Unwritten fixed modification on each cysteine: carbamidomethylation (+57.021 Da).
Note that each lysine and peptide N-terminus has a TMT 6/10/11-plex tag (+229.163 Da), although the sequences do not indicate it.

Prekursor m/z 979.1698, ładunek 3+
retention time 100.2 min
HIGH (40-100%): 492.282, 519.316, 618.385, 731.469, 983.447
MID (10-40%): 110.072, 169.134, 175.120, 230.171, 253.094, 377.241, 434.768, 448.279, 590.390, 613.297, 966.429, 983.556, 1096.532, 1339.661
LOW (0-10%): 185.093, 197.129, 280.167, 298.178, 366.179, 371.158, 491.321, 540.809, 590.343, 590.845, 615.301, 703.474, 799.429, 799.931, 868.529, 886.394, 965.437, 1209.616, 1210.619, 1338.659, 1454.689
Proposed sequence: FAAVIHDPVTTTDELIPSGETSSYR
Assignment confidence: confident
Modified residues: only the fixed ones | Chemical formula: C127[13C]4H204N31[15N]O44 | Matched intensity: 99% | Bonds covered: 16 of 24 | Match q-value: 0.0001 | Source protein: Aconitate hydratase domain protein (Dhaf_1133, B8FZW9) | Protein positions: 560-584 | Species: Desulfitobacterium hafniense | Observed mass: 2934.488 Da | Residues whose order the peaks leave open: T10-D13, S18-E20, T21-Y24
Ion assignments: imm H = 110.07, int PV-28 = 169.13, y1 = 175.12, int PS = 185.09, int PV = 197.13, whole tag = 230.17, int HD = 253.09, int PVT-18 = 280.17, int PVT = 298.18, int IHD = 366.18, int PSGE = 371.16, b1 = 377.24, b6(2+) = 434.77, b2 = 448.28, a3 = 491.32, b7(2+) = 492.28, b3 = 519.32, b8(2+) = 540.81, b9(2+) = 590.34, a4 = 590.39, b9(2+) 13C = 590.85, y5 = 613.30, int PVTTTD = 615.30, b4 = 618.39, a5 = 703.47, b5 = 731.47, b13(2+) = 799.43, b13(2+) 13C = 799.93, b6 = 868.53, y8 = 886.39, y9-18 = 965.44, y9-17 = 966.43, y9 = 983.45, b7 = 983.56, y10 = 1096.53, y11 = 1209.62, y11 13C = 1210.62, y12 = 1338.66, y12 13C = 1339.66

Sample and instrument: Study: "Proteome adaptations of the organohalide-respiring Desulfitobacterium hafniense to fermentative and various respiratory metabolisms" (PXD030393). Sample: Desulfitobacterium hafniense DCB-2. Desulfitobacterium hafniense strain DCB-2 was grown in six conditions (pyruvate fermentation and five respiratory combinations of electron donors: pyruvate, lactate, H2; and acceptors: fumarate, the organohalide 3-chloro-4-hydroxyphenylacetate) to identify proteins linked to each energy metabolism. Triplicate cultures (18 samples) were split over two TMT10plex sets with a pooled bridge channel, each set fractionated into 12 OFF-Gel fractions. Experimental condition: strain: DCB-2; material: cells; extract: OFF-Gel peptide fraction; fraction: 01. Proteins were subjected to digestion with trypsin. Instrument = Orbitrap Fusion Lumos; fragmentation = HCD.